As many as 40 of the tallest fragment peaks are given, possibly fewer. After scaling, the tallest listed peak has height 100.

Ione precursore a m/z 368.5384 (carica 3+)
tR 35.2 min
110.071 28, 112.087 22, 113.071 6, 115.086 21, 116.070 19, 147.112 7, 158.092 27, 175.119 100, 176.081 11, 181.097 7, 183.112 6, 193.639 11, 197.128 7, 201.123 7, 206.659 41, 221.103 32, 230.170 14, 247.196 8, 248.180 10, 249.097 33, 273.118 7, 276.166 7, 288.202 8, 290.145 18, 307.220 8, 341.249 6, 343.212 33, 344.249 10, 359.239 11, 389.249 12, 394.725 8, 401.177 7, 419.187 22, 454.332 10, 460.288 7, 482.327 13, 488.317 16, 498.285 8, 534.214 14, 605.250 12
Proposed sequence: (+229.16)-RIADEDR
Probability: 0.99
Modifications: a TMT 6/10/11-plex tag on the N-terminus | Calculated mass: 1102.5934 Da | Mass error: -0.0 ppm | Explained intensity: 46% | Protein match: Eukaryotic translation initiation factor 3 subunit A (EIF3A, Q14152) | Protein positions: 1000-1006 | Protein's organism: Homo sapiens | Order not fixed by the main ion series: none
Assigned peaks: 175.119 = y1 | 290.145 = y2 | 419.187 = y3 | 534.214 = y4 | 605.250 = y5 | 193.639 = b1 2+ | 343.212 = b4 2+ | 158.092 = y1-NH3 | 273.118 = y2-NH3 | 401.177 = y3-H2O | 482.327 = b2-NH3 | 112.087 = immonium R-NH3 | 230.170 = cleaved tag

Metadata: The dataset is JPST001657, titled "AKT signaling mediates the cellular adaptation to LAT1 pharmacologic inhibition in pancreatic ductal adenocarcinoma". Sample origin: Homo sapiens. The study asks how pancreatic cancer cells adapt to pharmacologic inhibition of the amino acid transporter LAT1. MIA PaCa-2 cells were treated with the LAT1 inhibitor JPH203, and a second experiment combined it with the AKT inhibitor MK-2206. Each experiment is one TMT-multiplexed set: the phosphoproteomics set was enriched by IMAC and run as several fractions, and the combination set was run as two runs. Sample conditions: strain: MIA PaCa-2; material: cells. The digesting enzyme was trypsin. Spectra from Q Exactive.